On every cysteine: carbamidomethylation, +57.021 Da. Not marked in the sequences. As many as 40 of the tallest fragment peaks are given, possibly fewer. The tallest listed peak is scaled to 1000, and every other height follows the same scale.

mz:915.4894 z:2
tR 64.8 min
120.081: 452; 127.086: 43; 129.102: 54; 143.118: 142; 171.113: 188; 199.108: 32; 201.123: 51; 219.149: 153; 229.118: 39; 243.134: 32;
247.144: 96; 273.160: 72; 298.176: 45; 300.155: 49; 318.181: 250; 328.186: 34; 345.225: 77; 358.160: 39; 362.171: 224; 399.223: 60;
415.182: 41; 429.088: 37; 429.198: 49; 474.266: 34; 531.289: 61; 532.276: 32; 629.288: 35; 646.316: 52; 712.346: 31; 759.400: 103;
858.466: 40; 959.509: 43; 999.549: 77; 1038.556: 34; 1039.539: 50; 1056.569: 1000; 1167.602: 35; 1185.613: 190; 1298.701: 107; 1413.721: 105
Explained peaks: 531.289 y4 | 646.316 y5 +D | 759.400 y6 +I | 858.466 y7 +V | 959.509 y8 +T | 1056.569 y9 +P | 1185.613 y10 +E | 1298.701 y11 +L | 1413.721 y12 +D | 171.113 b2 +AV | 318.181 b3 +F | 532.276 b5 +VD | 629.288 y5-NH3 | 1038.556 y9-H2O | 1039.539 y9-NH3 | 1167.602 y10-H2O | 143.118 a2 | 199.108 int PT | 201.123 int TV | 219.149 int VF-CO | 229.118 int DL | 243.134 int LE | 247.144 int VF | 298.176 int PTV | 328.186 int VDL | 358.160 int DLE | 362.171 int FVD | 120.081 immonium F
Putative peptide: AVFVDLEPTVIDEIRN (0.99)
PTMs: none
Molecular formula: C82H132N20O27
Calculated mass: 1828.9571 Da
Precursor error: +3.9 ppm
Bond coverage: 11 of 15
From protein: Tubulin alpha-4A chain (TUBA4A, P68366)
Species: Homo sapiens
Measured neutral mass: 1828.964 Da

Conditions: The sample analysed here came from Homo sapiens. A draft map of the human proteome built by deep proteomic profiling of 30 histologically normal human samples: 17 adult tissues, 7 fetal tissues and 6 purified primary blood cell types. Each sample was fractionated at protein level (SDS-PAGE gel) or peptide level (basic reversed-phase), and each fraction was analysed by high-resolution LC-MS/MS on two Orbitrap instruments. Conditions of this sample: clinical group: histologically normal; time: adult; material: platelets; extract: SDS-PAGE gel protein fractionation; method: gel fractionation, LTQ Orbitrap Velos; fraction: 27. Fragmentation = HCD.